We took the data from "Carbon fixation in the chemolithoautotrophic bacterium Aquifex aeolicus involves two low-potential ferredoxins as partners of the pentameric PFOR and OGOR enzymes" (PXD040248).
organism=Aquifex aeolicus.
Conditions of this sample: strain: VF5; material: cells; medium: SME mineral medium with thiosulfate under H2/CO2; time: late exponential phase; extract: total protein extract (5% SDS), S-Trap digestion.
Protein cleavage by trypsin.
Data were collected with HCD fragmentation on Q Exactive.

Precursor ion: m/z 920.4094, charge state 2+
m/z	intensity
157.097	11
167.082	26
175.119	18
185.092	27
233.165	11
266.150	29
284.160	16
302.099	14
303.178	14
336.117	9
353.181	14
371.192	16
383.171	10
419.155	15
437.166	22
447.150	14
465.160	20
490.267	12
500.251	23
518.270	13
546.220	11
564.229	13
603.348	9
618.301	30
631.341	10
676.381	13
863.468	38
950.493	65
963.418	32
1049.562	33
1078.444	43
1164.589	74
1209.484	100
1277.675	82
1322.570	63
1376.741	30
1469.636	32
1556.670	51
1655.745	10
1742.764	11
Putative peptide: PSVSFIMDTEDWEGAR
ID confidence: highly likely, 90%
Modified residues: none
Formula: C80H118N20O28S
Mass error: -5.6 ppm
Bonds covered: 11 of 15
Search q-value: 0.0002
Taxon: Aquifex aeolicus
Measured neutral mass: 1838.804 Da
Residues whose order the peaks leave open: T9-D11, W12-E13, G14-A15
Peaks accounted for: a2 = 157.097 | b2-H2O = 167.082 | y1 = 175.119 | b2 = 185.092 | b3-H2O = 266.150 | b3 = 284.160 | y3 = 303.178 | b4-H2O = 353.181 | b4 = 371.192 | b5-H2O = 500.251 | a6 = 603.348 | y5 = 618.301 | b6 = 631.341 | y8 = 963.418 | y9 = 1078.444 | y10 = 1209.484 | y11 = 1322.570 | y12 = 1469.636 | y13 = 1556.670 | y14 = 1655.745 | y15 = 1742.764